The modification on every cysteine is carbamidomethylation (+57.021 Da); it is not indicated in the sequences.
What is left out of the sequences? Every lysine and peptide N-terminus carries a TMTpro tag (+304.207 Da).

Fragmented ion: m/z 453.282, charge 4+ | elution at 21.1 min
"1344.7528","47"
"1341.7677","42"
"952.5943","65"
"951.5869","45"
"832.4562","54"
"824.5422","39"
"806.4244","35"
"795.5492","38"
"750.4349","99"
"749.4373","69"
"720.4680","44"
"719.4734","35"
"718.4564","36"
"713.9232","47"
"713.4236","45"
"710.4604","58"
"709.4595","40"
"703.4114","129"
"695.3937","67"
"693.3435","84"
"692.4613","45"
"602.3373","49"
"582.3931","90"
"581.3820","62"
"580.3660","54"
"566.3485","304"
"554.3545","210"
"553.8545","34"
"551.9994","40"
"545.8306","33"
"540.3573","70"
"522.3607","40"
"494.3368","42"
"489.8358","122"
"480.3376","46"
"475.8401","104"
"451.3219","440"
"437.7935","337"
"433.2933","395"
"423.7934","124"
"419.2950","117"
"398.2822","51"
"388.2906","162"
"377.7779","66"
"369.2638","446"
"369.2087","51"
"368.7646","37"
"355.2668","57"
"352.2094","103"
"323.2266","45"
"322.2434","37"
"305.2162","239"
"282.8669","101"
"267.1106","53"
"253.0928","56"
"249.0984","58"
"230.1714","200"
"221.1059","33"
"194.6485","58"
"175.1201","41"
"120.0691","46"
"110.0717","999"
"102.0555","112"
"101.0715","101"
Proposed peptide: KQIEHDK, secure, 99%
Mods: only the fixed ones
Chemical formula: C62[13C]21H139N15[15N]6O22
Matched intensity: 55%
Observed mass: 1809.099 Da
Ion assignments:
m/z 451.3219: y1
m/z 566.3485: y2
m/z 703.4114: y3
m/z 352.2094: y3^2+
m/z 832.4562: y4
m/z 369.2638: b1^2+
m/z 433.2933: b2^2+
m/z 489.8358: b3^2+
m/z 554.3545: b4^2+
m/z 1341.7677: b6-H2O
m/z 249.0984: internal EH-H2O
m/z 253.0928: internal HD
m/z 267.1106: internal EH
m/z 101.0715: Imm-Q
m/z 102.0555: Imm-E
m/z 110.0717: Imm-H
m/z 305.2162: cleaved tag

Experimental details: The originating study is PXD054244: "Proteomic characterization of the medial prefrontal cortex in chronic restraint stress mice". Sample source (organism): Mus musculus. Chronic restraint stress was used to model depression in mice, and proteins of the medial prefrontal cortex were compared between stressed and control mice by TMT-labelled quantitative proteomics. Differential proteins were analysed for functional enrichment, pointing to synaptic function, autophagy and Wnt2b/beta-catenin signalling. Sample details: material: medial prefrontal cortex. Proteolytic enzyme: trypsin. Instrument | Orbitrap Fusion Lumos.